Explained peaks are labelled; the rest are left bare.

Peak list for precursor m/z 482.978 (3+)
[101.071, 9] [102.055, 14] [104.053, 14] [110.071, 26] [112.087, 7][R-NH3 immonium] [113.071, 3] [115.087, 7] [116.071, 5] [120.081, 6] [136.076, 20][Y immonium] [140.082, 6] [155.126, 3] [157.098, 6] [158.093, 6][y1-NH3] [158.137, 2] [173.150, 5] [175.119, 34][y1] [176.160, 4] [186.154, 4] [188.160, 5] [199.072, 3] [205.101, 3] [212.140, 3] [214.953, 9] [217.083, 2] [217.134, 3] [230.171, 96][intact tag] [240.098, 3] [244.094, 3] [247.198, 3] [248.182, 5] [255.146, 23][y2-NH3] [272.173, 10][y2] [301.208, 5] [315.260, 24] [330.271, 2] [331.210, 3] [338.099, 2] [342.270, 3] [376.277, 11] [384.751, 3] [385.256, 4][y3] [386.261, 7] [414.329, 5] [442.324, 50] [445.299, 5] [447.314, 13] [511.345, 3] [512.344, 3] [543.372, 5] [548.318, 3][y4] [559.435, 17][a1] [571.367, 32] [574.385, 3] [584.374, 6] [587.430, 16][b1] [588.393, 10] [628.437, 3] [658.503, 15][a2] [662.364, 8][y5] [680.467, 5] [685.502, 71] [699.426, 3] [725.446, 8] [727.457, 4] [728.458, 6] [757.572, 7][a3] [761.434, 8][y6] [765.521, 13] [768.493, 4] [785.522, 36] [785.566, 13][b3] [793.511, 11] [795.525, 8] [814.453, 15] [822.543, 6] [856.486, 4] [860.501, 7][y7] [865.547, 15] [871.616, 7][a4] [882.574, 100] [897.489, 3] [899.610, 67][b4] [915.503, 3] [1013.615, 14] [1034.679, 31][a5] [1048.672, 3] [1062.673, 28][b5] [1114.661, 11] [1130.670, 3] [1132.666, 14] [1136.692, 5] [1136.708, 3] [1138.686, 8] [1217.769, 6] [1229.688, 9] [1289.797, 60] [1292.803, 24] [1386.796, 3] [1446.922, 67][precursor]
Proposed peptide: (+229.16)-K(+229.16)VVNYLPR
Confidence: confident
Modifications: a TMT 6/10/11-plex tag on the N-terminus and a TMT 6/10/11-plex tag on K1; Calculated monoisotopic mass: 1445.9124 Da; Explained intensity: 37%; Bonds covered: 7 of 7; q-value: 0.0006; Protein: Lipopolysaccharide-responsive and beige-like anchor protein (LRBA, P50851); Taxon: Homo sapiens; Order not fixed by the main ion series: none

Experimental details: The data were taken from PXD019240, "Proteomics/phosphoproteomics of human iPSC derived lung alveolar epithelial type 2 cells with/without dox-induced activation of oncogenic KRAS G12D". The sample was prepared from Homo sapiens. Sample conditions: strain: iPSC line with NKX2-1 GFP and SFTPC tdTomato reporters; material: iPSC-derived alveolar epithelial type 2 cells; genotype: doxycycline-inducible KRAS G12D in AAVS1; extract: whole proteome; tmt mix: doxycycline vs vehicle. The sample was digested using trypsin. MS/MS acquired on Q Exactive HF-X. Processing: isotope clusters collapsed and converted to charge 1; other peaks left as measured.